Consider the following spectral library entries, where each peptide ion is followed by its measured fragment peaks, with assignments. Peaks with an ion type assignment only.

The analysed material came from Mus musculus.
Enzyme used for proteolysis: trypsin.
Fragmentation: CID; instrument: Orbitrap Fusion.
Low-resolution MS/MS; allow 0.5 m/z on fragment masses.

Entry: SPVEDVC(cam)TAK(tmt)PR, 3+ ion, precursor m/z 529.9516
185.42	4	b2
266.35	3	b3-H2O
272.49	2	y2
284.46	6	b3
413.38	5	b4
414.39	1	b4 13C
469.02	14	y10+++
481.65	13	y6++
501.31	50	y11+++
588.73	53	y8++
644.22	6	y9-H2O++
653.25	100	y9++
659.16	4	b10++
702.76	73	y10++
707.72	2	b11++
751.28	2	y11++
Confidence: almost certain

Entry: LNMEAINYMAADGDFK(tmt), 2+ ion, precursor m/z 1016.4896
376.46	22	y1
471.35	9	b4-NH3
523.53	43	y2
524.55	16	y2 13C
542.35	10	b5-NH3 or y8++
559.33	13	b5
638.44	13	y3
639.41	6	y3 13C
655.41	20	b6-NH3
656.55	8	b6-NH3 13C
672.46	18	b6
673.45	9	b6 13C
695.50	61	y4
696.47	22	y4 13C
769.39	16	b7-NH3
770.42	6	b7-NH3 13C
786.37	10	b7
810.43	85	y5
811.48	40	y5 13C
837.46	6	y13++
881.47	94	y6
882.63	54	y6 13C
931.29	6	b8-H2O
932.44	30	b8-NH3
933.54	21	b8-NH3 13C
949.39	30	b8
950.40	21	b8 13C
952.44	100	y7
953.49	49	y7 13C
1063.36	19	b9-NH3
1064.33	13	b9-NH3 13C
1080.40	19	b9
1081.36	13	b9 13C
1083.44	92	y8
1084.48	54	y8 13C
1134.44	23	b10-NH3
1135.39	21	b10-NH3 13C
1151.38	20	b10
1152.36	17	b10 13C
1205.38	15	b11-NH3
1206.39	13	b11-NH3 13C
1222.39	18	b11
1246.40	38	y9
1247.45	30	y9 13C
1337.45	18	b12
1343.51	6	y10-NH3
1360.45	77	y10
1361.44	73	y10 13C
1473.53	20	y11
1474.51	21	y11 13C
1544.54	11	y12
Confidence: almost certain

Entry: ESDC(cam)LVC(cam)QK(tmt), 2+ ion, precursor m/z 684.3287
376.43	28	y1
377.31	5	y1 13C
474.27	9	b4-H2O
475.37	1	b4-H2O 13C
492.29	2	b4
504.40	21	y2
505.40	5	y2 13C
576.34	5	y7++
587.31	28	b5-H2O
588.30	7	b5-H2O 13C
605.27	10	b5
606.30	3	b5 13C
647.42	5	y3-NH3
648.53	3	y3-NH3 13C
664.42	100	y3
665.45	25	y3 13C
675.61	18	parent-H2O++
686.36	5	b6-H2O
687.40	3	b6-H2O 13C
704.37	19	b6
705.49	3	b6 13C
763.47	27	y4
764.54	10	y4 13C
846.32	3	b7-H2O
847.34	1	b7-H2O 13C
864.30	5	b7
865.31	2	b7 13C
992.33	7	b8
993.40	3	b8 13C
Confidence: almost certain